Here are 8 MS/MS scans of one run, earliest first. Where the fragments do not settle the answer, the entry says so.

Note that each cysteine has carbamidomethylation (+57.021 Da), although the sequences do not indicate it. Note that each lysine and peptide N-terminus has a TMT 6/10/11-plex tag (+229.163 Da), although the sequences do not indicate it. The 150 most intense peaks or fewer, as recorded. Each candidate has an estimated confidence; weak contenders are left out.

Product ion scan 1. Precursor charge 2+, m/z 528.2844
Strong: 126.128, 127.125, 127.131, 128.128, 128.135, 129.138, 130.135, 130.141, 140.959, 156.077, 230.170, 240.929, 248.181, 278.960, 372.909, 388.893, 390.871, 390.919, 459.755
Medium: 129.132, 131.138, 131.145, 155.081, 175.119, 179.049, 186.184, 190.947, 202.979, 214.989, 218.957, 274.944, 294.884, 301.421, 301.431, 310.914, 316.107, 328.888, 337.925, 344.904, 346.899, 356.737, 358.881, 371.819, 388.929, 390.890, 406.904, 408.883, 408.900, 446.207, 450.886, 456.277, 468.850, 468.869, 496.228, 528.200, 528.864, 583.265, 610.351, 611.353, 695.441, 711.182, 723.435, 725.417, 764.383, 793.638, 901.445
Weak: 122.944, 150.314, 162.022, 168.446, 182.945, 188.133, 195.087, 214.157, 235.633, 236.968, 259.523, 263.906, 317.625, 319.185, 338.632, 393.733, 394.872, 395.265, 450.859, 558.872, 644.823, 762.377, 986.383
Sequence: no peptide assigned

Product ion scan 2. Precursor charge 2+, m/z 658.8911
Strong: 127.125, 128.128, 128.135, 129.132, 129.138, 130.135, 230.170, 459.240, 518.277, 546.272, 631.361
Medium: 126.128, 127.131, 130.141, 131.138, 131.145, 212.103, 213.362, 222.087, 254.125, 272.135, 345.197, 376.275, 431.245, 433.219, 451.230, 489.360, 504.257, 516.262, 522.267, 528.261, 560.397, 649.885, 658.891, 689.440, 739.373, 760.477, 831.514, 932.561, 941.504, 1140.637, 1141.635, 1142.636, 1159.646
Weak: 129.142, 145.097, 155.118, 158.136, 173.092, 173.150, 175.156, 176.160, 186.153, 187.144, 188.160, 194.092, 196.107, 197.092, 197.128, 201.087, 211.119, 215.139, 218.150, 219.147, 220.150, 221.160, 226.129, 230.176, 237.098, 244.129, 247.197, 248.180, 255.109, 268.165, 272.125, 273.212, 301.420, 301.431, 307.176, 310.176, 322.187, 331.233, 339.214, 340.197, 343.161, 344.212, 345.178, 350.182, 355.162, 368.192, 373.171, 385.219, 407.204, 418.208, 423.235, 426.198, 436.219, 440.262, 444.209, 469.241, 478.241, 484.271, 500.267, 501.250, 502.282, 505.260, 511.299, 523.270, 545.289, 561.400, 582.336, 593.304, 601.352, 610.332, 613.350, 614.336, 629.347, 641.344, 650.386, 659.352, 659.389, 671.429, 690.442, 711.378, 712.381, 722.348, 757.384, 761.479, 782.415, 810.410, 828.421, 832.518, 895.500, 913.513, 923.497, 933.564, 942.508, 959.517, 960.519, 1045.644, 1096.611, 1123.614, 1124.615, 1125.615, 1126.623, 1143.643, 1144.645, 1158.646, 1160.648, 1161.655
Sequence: none found

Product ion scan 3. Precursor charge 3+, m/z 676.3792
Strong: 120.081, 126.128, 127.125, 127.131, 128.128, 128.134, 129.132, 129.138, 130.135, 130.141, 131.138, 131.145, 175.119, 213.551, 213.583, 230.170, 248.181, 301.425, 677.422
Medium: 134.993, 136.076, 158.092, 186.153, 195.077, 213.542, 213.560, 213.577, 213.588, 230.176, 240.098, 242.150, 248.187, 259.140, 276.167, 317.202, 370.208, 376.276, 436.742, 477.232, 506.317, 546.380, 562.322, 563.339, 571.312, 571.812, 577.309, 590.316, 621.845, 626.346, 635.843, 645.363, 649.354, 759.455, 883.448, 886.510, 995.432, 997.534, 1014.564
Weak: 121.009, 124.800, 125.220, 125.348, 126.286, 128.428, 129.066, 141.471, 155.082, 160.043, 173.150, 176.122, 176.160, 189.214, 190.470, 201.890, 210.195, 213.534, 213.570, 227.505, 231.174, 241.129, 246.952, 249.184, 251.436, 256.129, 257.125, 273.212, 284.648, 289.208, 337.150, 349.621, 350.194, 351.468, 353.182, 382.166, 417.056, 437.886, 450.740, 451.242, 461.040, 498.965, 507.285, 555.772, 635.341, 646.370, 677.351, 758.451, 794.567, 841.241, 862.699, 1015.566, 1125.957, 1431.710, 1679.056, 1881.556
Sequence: QREQELQQIIQQTR (0.95)
Mods: only the fixed ones; Monoisotopic mass: 2026.1122 Da; Precursor mass error: +1.7 ppm; Bonds covered: 7 of 13; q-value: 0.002; Taxon: Mus musculus
Explained peaks:
  175.119 y1
  276.167 y2
  645.363 y5
  758.451 y6
  886.510 y7
  1014.564 y8
  450.740 b5(2+)
  507.285 b6(2+)
  571.312 b7(2+)
  635.341 b8(2+)
  158.092 y1-NH3
  259.140 y2-NH3
  997.534 y8-NH3
  626.346 b3-NH3
  883.448 b5-NH3
  230.170 intact tag
  126.128 reporter
  127.125 reporter
  127.131 reporter
  128.128 reporter
  128.134 reporter
  129.132 reporter
  129.138 reporter
  130.135 reporter
  130.141 reporter
  131.138 reporter
  131.145 reporter
  176.122 y1+i
  231.174 intact tag+i
  451.242 b5(2+)+i
  571.812 b7(2+)+i
  635.843 b8(2+)+i
  646.370 y5+i
  1015.566 y8+i

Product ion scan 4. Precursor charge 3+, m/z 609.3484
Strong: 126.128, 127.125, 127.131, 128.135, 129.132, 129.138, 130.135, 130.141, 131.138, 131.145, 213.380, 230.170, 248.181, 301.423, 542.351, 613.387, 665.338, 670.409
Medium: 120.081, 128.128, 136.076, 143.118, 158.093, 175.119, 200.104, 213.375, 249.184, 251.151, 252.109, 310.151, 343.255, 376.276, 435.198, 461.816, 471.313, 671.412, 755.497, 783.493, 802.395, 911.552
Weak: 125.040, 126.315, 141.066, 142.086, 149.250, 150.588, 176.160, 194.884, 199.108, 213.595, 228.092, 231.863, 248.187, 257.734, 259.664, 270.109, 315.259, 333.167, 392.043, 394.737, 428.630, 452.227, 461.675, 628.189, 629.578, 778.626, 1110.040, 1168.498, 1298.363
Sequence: none found

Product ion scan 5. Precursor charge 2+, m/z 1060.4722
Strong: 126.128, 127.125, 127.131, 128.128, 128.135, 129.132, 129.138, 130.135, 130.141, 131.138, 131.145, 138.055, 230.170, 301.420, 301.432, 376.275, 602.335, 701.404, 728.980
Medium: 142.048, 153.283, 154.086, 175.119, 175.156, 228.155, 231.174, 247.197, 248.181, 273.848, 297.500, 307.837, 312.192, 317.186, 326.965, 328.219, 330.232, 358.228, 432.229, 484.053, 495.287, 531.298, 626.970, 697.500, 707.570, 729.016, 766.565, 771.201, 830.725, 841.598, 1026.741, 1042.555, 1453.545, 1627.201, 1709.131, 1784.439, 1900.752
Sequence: none found

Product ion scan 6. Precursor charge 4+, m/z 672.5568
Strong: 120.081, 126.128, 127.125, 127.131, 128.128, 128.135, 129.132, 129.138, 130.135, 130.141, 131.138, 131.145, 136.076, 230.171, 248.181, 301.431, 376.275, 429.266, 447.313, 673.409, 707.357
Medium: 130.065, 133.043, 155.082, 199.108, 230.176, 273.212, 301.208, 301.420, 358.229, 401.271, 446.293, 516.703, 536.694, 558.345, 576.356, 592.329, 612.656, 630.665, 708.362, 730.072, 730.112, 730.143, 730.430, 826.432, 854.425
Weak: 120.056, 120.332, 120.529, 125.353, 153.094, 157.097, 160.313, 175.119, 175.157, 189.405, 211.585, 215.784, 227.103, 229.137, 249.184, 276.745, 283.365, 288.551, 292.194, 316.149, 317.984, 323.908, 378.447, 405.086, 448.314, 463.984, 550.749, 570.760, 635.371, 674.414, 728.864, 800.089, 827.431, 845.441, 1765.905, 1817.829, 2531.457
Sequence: unassigned

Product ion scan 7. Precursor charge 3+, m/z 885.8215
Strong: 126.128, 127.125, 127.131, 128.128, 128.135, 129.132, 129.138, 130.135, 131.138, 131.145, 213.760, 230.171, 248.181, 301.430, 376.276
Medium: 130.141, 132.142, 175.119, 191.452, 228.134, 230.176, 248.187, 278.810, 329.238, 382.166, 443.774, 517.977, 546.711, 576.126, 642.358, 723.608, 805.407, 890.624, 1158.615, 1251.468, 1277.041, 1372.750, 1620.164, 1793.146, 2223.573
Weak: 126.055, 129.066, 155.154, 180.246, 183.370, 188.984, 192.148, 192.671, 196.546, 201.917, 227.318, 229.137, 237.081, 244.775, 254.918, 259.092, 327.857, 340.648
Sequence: no reliable match

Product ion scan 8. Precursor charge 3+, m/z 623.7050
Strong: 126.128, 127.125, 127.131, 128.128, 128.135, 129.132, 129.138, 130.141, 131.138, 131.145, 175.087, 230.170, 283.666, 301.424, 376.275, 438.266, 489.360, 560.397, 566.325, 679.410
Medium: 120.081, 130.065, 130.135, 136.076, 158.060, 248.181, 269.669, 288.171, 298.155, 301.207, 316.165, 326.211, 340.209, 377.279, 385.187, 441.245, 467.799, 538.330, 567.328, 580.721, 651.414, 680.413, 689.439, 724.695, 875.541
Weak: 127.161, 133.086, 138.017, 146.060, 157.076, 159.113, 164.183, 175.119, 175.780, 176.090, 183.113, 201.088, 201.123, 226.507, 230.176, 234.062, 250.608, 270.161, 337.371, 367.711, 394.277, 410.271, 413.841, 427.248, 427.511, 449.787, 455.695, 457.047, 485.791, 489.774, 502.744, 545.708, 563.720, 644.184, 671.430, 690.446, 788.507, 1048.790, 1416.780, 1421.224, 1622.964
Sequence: none found

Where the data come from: Sample source (organism): Mus musculus. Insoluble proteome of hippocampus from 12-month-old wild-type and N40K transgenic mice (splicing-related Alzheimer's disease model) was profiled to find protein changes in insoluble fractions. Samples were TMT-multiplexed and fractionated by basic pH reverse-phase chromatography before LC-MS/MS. The sample: run type: fraction series; material: hippocampus; time: 12 months of age; extract: RIPA-insoluble fraction (8 M urea, 2% SDS); tmt mix: wild type and N40K transgenic; fraction: 32. Digest: trypsin. Fragment spectra were generated by HCD and measured on Q Exactive HF.